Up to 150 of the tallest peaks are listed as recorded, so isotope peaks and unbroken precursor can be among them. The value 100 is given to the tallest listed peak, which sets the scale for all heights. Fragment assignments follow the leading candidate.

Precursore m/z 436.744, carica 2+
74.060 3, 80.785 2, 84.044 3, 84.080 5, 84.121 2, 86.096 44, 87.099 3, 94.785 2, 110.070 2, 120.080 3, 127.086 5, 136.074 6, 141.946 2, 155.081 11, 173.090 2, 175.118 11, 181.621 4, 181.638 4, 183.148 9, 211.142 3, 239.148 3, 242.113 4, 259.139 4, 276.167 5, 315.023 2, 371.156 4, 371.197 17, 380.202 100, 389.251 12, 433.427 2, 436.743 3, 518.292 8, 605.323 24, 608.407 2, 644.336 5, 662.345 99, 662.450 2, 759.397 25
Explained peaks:
imm(T): 74.06
imm(E-H2O): 84.04
imm(L/I): 86.10
imm(L/I) isotope: 87.10
int PG-CO: 127.09
int PG: 155.08
y1+: 175.12
a2+: 183.15
b2+: 211.14
int PGS: 242.11
y2-NH3+: 259.14
y2+: 276.17
int PGSE: 371.16
y7-H2O++: 371.20
y7++: 380.20
y3+: 389.25
prec++: 436.74
y4+: 518.29
y5+: 605.32
y6-H2O+: 644.34
y6+: 662.35
y7+: 759.40
Interpretation: LPGSELTR
Est. probability: 0.99
Mods: none; Formula: C37H65N11O13; Matched intensity: 90%; Bonds covered: 7 of 7; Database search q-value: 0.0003; Order not fixed by the main ion series: none

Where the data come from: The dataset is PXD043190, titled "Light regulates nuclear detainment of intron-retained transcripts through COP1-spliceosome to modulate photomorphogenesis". The sample comes from Arabidopsis thaliana. Sample details: genotype: DCS2 overexpression (YFP tag); treatment: immunoprecipitation bait DCS2 (YFP tag). Enzyme: trypsin. For these measurements the instrument was Orbitrap Fusion and fragmentation was done by HCD.